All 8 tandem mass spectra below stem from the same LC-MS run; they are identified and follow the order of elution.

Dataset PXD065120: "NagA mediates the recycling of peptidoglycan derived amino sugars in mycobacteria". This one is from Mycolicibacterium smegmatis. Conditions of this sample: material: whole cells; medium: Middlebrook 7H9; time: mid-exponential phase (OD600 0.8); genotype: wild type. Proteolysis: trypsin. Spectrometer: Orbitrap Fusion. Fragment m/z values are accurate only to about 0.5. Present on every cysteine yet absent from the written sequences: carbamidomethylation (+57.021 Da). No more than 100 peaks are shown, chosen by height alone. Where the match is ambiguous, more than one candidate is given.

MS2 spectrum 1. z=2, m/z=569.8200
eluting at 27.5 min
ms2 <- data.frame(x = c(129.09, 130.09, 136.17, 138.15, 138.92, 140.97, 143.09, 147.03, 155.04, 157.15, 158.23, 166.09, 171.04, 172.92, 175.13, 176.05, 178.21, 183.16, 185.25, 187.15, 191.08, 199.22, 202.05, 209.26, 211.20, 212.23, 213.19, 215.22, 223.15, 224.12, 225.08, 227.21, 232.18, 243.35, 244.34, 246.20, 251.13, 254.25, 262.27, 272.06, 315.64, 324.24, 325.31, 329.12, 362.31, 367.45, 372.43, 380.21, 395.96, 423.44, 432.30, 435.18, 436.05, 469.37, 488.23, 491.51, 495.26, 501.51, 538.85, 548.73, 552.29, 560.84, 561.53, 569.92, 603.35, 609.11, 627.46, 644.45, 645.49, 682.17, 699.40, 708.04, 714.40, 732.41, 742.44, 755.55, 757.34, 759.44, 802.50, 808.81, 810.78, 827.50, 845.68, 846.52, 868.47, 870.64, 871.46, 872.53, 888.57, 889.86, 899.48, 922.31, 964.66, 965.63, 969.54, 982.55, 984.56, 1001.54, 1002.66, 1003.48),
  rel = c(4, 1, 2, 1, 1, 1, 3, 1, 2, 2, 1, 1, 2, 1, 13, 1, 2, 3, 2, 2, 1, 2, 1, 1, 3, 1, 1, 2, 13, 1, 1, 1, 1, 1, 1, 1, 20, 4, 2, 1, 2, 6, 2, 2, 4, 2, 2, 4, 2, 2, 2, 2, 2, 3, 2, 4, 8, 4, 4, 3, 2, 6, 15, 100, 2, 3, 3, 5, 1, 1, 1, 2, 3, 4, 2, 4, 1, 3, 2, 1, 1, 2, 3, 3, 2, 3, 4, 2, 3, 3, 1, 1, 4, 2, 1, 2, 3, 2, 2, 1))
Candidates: {"HLEDVLTRR": "99%"}
Elemental formula: C48H83N17O15 | Calculated monoisotopic mass: 1137.6255 Da | Order taken from the database: V5-L6, T7-R8
What each peak is: {"157.15": "y_1-18", "175.13": "y_1", "223.15": "a_2", "251.13": "b_2", "380.21": "b_3", "432.30": "y_3", "495.26": "b_4", "501.51": "y_8^2+", "560.84": "precursor-18^2+", "627.46": "y_5-17", "644.45": "y_5", "645.49": "y_5 isotope", "742.44": "y_6-17", "759.44": "y_6", "871.46": "y_7-17", "872.53": "y_7-17 isotope", "888.57": "y_7", "964.66": "b_8", "965.63": "b_8 isotope", "984.56": "y_8-17", "1001.54": "y_8"}

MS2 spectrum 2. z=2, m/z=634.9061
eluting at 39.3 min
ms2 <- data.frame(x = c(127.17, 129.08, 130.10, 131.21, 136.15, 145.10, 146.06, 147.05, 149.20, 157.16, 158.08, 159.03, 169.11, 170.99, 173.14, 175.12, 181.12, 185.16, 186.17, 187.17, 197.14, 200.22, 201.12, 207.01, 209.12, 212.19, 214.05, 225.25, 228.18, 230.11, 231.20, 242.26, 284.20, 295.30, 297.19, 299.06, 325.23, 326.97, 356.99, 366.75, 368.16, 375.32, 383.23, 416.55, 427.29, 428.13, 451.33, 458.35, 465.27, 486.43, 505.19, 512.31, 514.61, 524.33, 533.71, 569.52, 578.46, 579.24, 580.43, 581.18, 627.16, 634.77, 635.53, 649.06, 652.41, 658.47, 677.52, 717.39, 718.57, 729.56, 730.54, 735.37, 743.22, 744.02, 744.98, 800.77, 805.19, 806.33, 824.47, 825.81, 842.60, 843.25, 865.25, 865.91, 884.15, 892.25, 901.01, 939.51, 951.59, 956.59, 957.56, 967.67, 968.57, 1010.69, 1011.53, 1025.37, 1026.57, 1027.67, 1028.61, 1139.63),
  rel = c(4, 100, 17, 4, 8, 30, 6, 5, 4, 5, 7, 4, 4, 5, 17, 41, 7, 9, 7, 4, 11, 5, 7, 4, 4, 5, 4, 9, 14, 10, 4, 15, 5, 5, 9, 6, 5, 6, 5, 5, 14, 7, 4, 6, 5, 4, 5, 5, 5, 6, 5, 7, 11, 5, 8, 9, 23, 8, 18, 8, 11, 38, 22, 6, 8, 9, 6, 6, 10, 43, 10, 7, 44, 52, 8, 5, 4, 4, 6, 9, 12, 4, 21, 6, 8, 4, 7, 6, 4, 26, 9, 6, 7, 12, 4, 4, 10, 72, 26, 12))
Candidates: {"LKANIAEILKR": "99%"}
Elemental formula: C57H105N17O15 | Calculated monoisotopic mass: 1267.7976 Da | Protein match: Small ribosomal subunit protein uS8 (rpsH, A0QSG3) | Order taken from the database: E7-K10
What each peak is: {"157.16": "y_1-18", "175.12": "y_1", "225.25": "b_2-17", "242.26": "b_2", "295.30": "b_3-18", "427.29": "b_4", "514.61": "y_9^2+", "569.52": "y_10-18^2+", "578.46": "y_10^2+", "658.47": "y_5", "729.56": "y_6", "730.54": "y_6 isotope", "842.60": "y_7", "956.59": "y_8", "957.56": "y_8 isotope", "1010.69": "y_9-17", "1011.53": "y_9-17 isotope", "1027.67": "y_9", "1028.61": "y_9 isotope"}

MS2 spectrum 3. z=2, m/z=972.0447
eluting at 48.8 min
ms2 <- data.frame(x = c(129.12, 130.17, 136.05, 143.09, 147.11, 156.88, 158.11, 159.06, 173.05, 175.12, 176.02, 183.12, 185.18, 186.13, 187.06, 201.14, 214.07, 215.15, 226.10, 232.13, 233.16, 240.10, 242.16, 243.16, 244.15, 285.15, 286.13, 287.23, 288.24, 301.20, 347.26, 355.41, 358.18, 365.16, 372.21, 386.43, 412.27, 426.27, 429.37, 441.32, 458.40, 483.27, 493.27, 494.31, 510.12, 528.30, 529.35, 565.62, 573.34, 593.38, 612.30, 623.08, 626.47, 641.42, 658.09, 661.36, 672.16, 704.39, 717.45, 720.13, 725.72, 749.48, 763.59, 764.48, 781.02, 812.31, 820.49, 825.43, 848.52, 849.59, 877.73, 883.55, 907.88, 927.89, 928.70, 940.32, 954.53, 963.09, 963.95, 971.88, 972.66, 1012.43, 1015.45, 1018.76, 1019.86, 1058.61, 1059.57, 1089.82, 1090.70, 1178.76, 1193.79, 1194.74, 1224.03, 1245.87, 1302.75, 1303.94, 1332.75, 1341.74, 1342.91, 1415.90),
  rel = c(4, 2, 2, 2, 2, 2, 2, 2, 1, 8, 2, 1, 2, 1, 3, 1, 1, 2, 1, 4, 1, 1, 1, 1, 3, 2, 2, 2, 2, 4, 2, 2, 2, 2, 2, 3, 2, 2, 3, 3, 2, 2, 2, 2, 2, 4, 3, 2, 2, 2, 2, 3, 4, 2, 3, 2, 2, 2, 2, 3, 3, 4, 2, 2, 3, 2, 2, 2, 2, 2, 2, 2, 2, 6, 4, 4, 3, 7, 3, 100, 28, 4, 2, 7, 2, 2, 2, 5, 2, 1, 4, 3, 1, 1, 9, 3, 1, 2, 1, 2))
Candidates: {"AATGQVIGGVAPTGHPQLLR": "99%"}
Elemental formula: C85H143N27O25 | Calculated monoisotopic mass: 1942.0748 Da | Order taken from the database: G9-V10, P12-T13, P16-L18
What each peak is: {"143.09": "b_2", "158.11": "y_1-17", "175.12": "y_1", "226.10": "b_3-18", "244.15": "b_3", "288.24": "y_2", "301.20": "b_4", "412.27": "b_5-17", "429.37": "b_5", "528.30": "b_6", "626.47": "y_5", "641.42": "b_7", "763.59": "y_6", "820.49": "y_7", "963.09": "precursor-18^2+", "1018.76": "y_9", "1019.86": "y_9 isotope", "1089.82": "y_10", "1090.70": "y_10 isotope", "1245.87": "y_12", "1302.75": "y_13", "1303.94": "y_13 isotope", "1415.90": "y_14"}

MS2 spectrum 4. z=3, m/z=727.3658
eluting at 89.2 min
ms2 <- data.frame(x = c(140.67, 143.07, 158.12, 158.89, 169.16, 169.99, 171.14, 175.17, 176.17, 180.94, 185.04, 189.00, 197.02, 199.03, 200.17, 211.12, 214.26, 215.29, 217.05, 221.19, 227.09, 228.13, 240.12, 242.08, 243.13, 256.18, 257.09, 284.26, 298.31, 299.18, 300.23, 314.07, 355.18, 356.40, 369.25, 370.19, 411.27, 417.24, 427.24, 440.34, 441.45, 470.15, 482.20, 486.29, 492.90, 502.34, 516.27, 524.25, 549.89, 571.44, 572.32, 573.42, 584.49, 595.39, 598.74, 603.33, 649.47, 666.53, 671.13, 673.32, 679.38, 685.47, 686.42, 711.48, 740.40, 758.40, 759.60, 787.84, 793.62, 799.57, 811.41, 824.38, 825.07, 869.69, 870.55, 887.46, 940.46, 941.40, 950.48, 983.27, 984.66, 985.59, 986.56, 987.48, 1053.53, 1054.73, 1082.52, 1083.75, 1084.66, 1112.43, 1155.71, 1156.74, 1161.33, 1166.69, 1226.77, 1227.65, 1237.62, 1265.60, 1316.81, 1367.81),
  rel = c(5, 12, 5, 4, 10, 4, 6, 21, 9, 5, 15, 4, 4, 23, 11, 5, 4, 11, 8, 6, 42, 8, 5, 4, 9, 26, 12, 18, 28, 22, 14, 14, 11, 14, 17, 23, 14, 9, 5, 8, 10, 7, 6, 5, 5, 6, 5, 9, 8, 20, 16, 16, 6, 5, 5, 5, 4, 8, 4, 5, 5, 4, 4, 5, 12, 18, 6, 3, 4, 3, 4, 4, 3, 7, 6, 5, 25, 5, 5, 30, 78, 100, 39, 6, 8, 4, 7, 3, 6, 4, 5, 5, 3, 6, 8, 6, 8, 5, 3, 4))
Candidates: {"SGTDTAPAIEALLAEHADLER": "90%"}
Elemental formula: C92H150N26O35 | Calculated monoisotopic mass: 2179.0757 Da | Protein match: Peptide chain release factor 1 (prfA, A0R214) | Order taken from the database: S1-E10, A14-E15, A17-D18, L19-E20
What each peak is: {"158.12": "y_1-17", "175.17": "y_1", "417.24": "y_3", "603.33": "y_5", "740.40": "y_6", "940.46": "y_8", "941.40": "y_8 isotope", "1053.53": "y_9", "1054.73": "y_9 isotope", "1166.69": "y_10", "1237.62": "y_11"}

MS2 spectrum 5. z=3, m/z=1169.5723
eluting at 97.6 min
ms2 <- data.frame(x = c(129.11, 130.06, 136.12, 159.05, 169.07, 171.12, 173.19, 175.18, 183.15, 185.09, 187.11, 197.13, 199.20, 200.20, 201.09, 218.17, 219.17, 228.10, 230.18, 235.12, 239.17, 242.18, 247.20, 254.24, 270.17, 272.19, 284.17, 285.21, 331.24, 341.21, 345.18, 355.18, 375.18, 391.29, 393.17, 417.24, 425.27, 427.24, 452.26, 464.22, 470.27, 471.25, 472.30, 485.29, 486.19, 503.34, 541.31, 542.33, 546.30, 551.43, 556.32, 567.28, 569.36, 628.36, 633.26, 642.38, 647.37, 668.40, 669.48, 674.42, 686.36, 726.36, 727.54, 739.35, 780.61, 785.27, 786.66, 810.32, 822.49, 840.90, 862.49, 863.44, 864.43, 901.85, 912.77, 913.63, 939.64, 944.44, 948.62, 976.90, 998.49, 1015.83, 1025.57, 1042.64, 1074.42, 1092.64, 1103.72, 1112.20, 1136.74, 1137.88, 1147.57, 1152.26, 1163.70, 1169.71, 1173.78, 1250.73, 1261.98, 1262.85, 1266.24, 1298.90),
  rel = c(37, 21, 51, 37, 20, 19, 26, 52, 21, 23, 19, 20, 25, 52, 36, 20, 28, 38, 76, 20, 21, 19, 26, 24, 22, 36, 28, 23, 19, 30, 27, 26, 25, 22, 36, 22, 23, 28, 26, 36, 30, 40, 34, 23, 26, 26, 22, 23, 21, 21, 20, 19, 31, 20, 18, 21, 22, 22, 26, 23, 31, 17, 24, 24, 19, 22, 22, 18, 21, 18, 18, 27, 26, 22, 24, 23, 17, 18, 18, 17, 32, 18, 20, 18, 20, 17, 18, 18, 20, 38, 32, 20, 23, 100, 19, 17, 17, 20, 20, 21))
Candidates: {"DGVPTVVYDDWNRAGSARAWWCLTAAGISGVR": "90%"}
Elemental formula: C155H232N46O46S | Calculated monoisotopic mass: 3505.6950 Da | Protein match: Sulfurtransferase (MSMEG_3238, A0QXB3) | Order taken from the database: D1-G2, P4-T5, Y8-S29, G30-V31
What each peak is: {"136.12": "imm Y", "159.05": "imm W", "173.19": "b_2", "175.18": "y_1", "272.19": "b_3", "331.24": "y_3", "470.27": "b_5", "541.31": "a_6", "551.43": "b_6-18", "569.36": "b_6", "642.38": "y_7-17", "668.40": "b_7", "1163.70": "precursor-18^3+"}

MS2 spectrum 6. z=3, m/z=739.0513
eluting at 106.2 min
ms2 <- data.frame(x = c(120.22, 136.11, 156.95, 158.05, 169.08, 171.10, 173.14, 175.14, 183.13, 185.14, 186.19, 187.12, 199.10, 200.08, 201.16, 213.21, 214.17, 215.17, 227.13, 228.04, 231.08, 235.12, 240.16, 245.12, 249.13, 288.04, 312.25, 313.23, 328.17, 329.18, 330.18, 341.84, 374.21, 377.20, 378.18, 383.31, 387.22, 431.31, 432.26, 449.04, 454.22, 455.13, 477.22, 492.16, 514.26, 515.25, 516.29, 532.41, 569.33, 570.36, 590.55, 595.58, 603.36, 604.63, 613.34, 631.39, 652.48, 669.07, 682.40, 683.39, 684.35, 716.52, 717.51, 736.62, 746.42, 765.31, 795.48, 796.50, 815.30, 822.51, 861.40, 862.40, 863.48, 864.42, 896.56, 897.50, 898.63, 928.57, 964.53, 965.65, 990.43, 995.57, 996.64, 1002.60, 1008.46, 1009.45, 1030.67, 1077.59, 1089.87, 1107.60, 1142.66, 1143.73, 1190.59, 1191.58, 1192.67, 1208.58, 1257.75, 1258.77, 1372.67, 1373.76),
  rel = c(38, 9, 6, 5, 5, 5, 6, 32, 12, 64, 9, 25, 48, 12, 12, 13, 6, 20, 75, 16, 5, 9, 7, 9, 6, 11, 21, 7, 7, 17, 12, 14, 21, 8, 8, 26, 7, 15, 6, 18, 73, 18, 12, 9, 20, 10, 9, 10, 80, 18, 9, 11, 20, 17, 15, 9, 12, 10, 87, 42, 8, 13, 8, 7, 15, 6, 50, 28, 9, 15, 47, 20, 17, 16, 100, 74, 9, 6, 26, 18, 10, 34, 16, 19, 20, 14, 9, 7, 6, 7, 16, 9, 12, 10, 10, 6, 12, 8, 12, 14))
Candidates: {"VLPEFGTVDDFVTLLDAAHR": "99%"}
Elemental formula: C101H155N25O31 | Calculated monoisotopic mass: 2214.1321 Da | Protein match: Trehalose synthase/amylase TreS (treS, A0R6E0) | Order taken from the database: V1-L2, P3-T7
What each peak is: {"120.22": "imm F", "175.14": "y_1", "185.14": "a_2", "213.21": "b_2", "312.25": "y_2", "341.84": "y_6^2+", "383.31": "y_3", "454.22": "y_4", "455.13": "y_4 isotope", "569.33": "y_5", "570.36": "y_5 isotope", "682.40": "y_6", "683.39": "y_6 isotope", "736.62": "y_13^2+", "795.48": "y_7", "796.50": "y_7 isotope", "896.56": "y_8", "995.57": "y_9", "996.64": "y_9 isotope", "1142.66": "y_10", "1143.73": "y_10 isotope", "1257.75": "y_11", "1258.77": "y_11 isotope", "1372.67": "y_12"}

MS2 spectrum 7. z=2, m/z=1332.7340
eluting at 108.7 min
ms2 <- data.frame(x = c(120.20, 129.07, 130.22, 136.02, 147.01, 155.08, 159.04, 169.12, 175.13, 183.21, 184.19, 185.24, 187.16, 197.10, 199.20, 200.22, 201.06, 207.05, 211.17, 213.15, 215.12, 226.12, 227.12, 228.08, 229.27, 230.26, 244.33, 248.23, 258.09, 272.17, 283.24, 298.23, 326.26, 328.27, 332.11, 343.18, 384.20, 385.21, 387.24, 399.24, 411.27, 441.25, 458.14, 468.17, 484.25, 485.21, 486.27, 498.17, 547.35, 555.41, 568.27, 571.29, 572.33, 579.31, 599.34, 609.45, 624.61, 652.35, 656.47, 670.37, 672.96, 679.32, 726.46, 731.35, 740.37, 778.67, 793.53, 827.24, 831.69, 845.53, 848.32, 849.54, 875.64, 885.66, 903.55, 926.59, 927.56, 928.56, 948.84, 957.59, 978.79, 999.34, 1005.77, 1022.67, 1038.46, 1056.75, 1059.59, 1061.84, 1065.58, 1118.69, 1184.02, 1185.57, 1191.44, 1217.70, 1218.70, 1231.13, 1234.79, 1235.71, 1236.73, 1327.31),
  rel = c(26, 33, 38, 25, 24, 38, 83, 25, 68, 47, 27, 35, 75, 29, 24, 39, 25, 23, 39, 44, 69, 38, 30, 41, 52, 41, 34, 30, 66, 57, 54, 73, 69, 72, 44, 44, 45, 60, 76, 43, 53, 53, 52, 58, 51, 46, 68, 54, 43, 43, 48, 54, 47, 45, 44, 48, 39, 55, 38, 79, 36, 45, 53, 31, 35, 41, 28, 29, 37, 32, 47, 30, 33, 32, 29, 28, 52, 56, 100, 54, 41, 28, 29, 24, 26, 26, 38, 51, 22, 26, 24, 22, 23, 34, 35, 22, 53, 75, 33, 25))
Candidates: {"DGVDVLAVPATGLTHDVLLVAVGSFAK": "90%"}
Elemental formula: C121H198N30O37 | Calculated monoisotopic mass: 2663.4534 Da | Protein match: 1-deoxy-D-xylulose-5-phosphate synthase (dxs, A0QW19) | Order taken from the database: D1-V3, P9-T11, G12-H15, D16-L19, A21-A26
What each peak is: {"120.20": "imm F", "147.01": "y_1", "155.08": "b_2-18", "200.22": "y_2-18", "272.17": "b_3", "387.24": "b_4", "486.27": "b_5", "599.34": "b_6", "652.35": "b_7-18", "670.37": "b_7", "679.32": "y_7", "778.67": "y_8", "948.84": "y_19^2+", "1038.46": "b_11", "1218.70": "y_12"}

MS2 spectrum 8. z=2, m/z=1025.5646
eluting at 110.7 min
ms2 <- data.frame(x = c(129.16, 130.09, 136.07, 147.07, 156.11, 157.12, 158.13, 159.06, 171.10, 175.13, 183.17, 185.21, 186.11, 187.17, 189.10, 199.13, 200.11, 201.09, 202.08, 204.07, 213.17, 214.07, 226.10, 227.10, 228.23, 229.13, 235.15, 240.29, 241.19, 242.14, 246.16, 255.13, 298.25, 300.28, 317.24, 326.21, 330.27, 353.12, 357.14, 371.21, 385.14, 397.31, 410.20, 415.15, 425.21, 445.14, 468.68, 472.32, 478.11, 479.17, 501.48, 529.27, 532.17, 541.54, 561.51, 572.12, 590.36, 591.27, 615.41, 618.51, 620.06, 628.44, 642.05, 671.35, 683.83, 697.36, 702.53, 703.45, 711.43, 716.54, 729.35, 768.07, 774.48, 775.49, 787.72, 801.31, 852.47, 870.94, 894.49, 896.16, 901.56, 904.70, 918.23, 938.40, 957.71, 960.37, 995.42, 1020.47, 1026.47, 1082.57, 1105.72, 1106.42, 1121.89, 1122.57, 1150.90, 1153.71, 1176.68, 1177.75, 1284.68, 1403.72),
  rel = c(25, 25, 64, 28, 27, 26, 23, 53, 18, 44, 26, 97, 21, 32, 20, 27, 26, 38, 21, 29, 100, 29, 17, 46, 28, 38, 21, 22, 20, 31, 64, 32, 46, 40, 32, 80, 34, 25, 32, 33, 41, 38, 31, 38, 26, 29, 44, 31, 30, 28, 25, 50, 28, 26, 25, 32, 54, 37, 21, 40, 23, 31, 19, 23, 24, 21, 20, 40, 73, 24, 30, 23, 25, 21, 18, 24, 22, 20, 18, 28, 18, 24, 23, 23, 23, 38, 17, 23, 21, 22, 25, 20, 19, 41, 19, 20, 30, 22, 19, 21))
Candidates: {"VILAYSGGLDTSVAISWIGK": "99%"}
Elemental formula: C95H152N22O28 | Calculated monoisotopic mass: 2049.1146 Da | Protein match: Argininosuccinate synthase (argG, A0QYS6) | Order taken from the database: V1-I2, Y5-S6, G7-L9, D10-V13, S16-W17
What each peak is: {"129.16": "y_1-18", "136.07": "imm Y", "147.07": "y_1", "159.06": "imm W", "185.21": "a_2", "204.07": "y_2", "213.17": "b_2", "298.25": "a_3", "317.24": "y_3", "326.21": "b_3", "397.31": "b_4", "590.36": "y_5", "702.53": "y_14^2+", "703.45": "y_6", "774.48": "y_7", "1176.68": "y_11", "1177.75": "y_11 isotope", "1403.72": "y_14"}